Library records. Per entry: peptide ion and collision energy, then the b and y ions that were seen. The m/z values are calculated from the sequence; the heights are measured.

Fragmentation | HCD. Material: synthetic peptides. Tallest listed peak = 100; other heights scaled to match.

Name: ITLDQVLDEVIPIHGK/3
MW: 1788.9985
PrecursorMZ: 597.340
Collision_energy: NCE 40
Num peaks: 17
147.113 6 y1
204.134 12 y2
215.139 23 b2
276.169 8 y5 2+
341.193 69 y3
443.250 5 b4
454.277 8 y4
551.330 100 y5
571.309 9 b5
664.414 21 y6
670.377 10 b6
763.482 5 y7
892.525 5 y8
898.488 4 b8
1007.552 10 y9
1120.636 8 y10
1219.704 2 y11

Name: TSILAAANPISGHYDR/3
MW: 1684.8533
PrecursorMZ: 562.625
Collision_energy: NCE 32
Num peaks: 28
175.119 12 y1
189.087 30 b2
290.146 4 y2
295.638 1 y4 2+
302.171 24 b3
324.148 1 y5 2+
367.664 4 y6 2+
415.255 6 b4
424.206 7 y7 2+
453.209 7 y3
472.733 74 y8 2+
486.292 2 b5
529.754 28 y9 2+
565.273 14 y10 2+
590.268 8 y4
600.791 20 y11 2+
636.310 29 y12 2+
647.290 24 y5
692.852 14 y13 2+
734.322 58 y6
742.409 1 b8
749.394 2 y14 2+
847.406 13 y7
944.458 100 y8
1058.501 17 y9
1129.538 7 y10
1200.576 3 y11
1271.613 3 y12

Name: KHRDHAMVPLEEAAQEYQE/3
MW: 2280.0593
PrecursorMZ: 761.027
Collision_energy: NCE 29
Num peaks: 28
148.060 28 y1
266.161 2 b2
276.119 40 y2
337.678 1 b5 2+
373.196 7 b6 2+
422.262 2 b3
438.716 21 b7 2+
439.182 8 y3
488.251 53 b8 2+
536.777 6 b9 2+
537.289 14 b4
568.225 2 y4
593.319 14 b10 2+
657.840 29 b11 2+
674.348 5 b5
696.284 2 y5
722.362 50 b12 2+
745.385 5 b6
757.880 69 b13 2+
793.399 67 b14 2+
857.428 57 b15 2+
876.426 10 b7
921.949 100 b16 2+
975.494 45 b8
1003.481 41 b17 2+
1067.510 10 b18 2+
1185.631 2 b10
1306.580 3 y11

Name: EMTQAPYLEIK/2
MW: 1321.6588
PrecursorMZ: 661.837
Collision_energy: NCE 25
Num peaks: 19
147.113 9 y1
260.197 10 y2
261.090 15 b2
381.723 2 y6 2+
389.239 7 y3
481.271 3 y8 2+
490.197 4 b4
502.324 3 y4
531.795 17 y9 2+
561.234 10 b5
597.315 2 y10 2+
665.387 3 y5
762.440 100 y6
833.477 61 y7
934.434 1 b8
961.535 10 y8
1062.583 28 y9
1063.476 1 b9
1176.561 1 b10

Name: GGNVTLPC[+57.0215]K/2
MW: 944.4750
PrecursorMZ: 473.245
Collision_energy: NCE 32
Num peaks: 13
115.050 8 b2
147.113 5 y1
229.093 32 b3
307.143 12 y2
328.162 5 b4
359.202 1 y6 2+
404.196 100 y3
429.209 2 b5
517.280 20 y4
542.293 1 b6
618.328 35 y5
717.396 7 y6
831.439 1 y7

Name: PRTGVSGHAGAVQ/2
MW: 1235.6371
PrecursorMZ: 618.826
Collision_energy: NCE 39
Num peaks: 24
147.076 15 y1
246.145 6 y2
254.161 3 b2
328.180 1 b7 2+
355.209 1 b3
374.203 1 y4
396.709 47 b8 2+
412.230 1 b4
432.228 29 b9 2+
445.241 1 y5
460.738 100 b10 2+
496.257 47 b11 2+
511.299 3 b5
545.791 4 b12 2+
582.299 1 y6
598.331 2 b6
655.352 24 b7
726.353 1 y8
792.411 8 b8
863.448 2 b9
920.470 2 b10
983.490 1 y11
991.507 4 b11
1090.575 1 b12

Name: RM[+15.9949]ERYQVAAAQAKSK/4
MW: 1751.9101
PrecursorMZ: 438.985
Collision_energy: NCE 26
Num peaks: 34
147.113 3 y1
181.624 1 y3 2+
217.142 7 y4 2+
234.145 17 y2
281.171 9 y5 2+
294.141 9 b6 3+
295.147 2 b4 2+
304.144 1 b2
316.690 20 y6 2+
327.164 3 b7 3+
350.843 15 b8 3+
352.208 8 y7 2+
362.240 15 y3
374.522 5 b9 3+
376.679 3 b5 2+
387.727 5 y8 2+
398.201 4 b10 3+
433.277 63 y4
437.261 2 y9 2+
440.708 57 b6 2+
440.887 1 b11 3+
490.243 59 b7 2+
501.291 1 y10 2+
507.265 1 b13 3+
525.761 64 b8 2+
536.275 4 b14 3+
561.280 100 b9 2+
589.287 1 b4
596.798 67 b10 2+
632.373 12 y6
660.828 12 b11 2+
696.346 6 b12 2+
703.410 8 y7
774.447 2 y8

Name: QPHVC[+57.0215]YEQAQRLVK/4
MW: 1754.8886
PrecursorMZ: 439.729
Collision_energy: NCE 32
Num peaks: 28
147.113 100 y1
226.119 4 b2
231.627 4 b4 2+
246.181 22 y2
258.187 3 y4 2+
322.216 4 y5 2+
357.735 27 y6 2+
359.265 4 y3
363.178 6 b3
421.764 38 y7 2+
432.224 3 y10 3+
457.695 4 b7 2+
462.246 44 b4
465.247 5 y11 3+
486.285 43 y8 2+
510.933 11 y12 3+
515.366 14 y4
543.284 9 y13 3+
567.817 42 y9 2+
622.277 3 b5
643.425 33 y5
647.832 39 y10 2+
714.462 58 y6
765.896 7 y12 2+
842.521 29 y7
914.383 3 b7
971.563 12 y8
1134.627 4 y9

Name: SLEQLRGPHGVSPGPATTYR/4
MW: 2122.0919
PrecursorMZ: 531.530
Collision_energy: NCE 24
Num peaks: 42
175.119 1 y1
201.123 1 b2
220.119 1 y3 2+
270.642 2 y4 2+
330.166 1 b3
338.182 3 y2
354.687 24 y6 2+
421.226 1 b12 3+
431.725 1 y8 2+
439.230 9 y3
453.577 1 b13 3+
458.225 1 b4
466.237 1 y14 3+
472.585 2 b14 3+
475.241 1 y9 2+
504.935 2 b15 3+
509.775 1 b9 2+
518.271 1 y15 3+
528.615 11 b16 3+
538.286 1 b10 2+
540.278 32 y4
562.297 4 b17 3+
571.309 1 b5
587.820 4 b11 2+
598.652 1 y17 3+
611.315 14 y5
631.336 19 b12 2+
641.666 1 y18 3+
679.361 1 y19 3+
679.862 1 b13 2+
708.367 100 y6
708.373 100 b14 2+
727.410 1 b6
765.389 2 y7
784.431 1 b7
792.418 5 b16 2+
842.942 1 b17 2+
862.442 1 y8
1018.537 1 y19 2+
1018.543 1 b9
1174.633 1 b11
1261.665 1 b12